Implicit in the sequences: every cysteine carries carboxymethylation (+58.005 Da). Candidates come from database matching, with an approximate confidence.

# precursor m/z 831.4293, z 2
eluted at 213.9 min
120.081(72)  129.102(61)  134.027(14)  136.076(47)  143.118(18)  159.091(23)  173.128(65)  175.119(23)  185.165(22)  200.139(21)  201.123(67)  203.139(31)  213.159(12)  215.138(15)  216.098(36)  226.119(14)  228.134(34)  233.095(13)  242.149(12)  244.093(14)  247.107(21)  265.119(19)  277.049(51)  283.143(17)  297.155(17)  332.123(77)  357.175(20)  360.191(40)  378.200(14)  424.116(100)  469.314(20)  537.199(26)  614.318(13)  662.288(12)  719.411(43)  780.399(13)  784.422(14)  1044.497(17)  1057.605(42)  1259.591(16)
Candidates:
1. GIKNELECVTNISLA - 75%
Identified fragments:
203.139	y2
784.422	b7
1044.497	b9
1259.591	b11
143.118	a2

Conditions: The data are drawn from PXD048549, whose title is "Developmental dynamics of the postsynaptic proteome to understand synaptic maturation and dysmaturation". The study covers Callithrix jacchus and Mus musculus. Recorded for this sample: health: normal; time: adult; extract: postsynaptic density fraction. Proteolytic enzyme: trypsin. Precursors were fragmented using HCD; instrument: Q Exactive HF-X.